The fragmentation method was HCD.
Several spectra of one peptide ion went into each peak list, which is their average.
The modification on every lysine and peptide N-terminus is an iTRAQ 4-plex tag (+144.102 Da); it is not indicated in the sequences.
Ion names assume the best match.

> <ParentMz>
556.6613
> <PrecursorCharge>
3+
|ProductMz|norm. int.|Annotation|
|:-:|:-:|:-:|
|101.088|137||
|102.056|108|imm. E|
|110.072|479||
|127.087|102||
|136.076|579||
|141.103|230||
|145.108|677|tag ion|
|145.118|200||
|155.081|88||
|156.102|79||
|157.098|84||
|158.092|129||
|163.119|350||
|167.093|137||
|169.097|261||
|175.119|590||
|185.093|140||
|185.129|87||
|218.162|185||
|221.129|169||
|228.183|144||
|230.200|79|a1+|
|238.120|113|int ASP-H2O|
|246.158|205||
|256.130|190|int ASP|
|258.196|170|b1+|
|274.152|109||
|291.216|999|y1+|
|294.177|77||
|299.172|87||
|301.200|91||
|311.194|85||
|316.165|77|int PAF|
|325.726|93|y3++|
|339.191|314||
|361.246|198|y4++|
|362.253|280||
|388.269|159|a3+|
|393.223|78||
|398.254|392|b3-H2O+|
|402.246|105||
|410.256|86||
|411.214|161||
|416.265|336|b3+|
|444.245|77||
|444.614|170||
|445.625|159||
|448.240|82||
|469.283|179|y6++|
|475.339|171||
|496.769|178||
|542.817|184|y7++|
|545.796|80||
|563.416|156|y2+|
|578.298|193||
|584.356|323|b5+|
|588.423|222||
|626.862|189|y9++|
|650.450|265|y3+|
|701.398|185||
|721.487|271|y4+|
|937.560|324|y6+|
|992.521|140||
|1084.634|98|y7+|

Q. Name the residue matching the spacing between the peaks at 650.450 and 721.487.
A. The match is alanine (A): gap 71.037, residue mass 71.037.

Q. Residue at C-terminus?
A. It is lysine (K).

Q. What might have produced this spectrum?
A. LASPAFSEASKK (99%)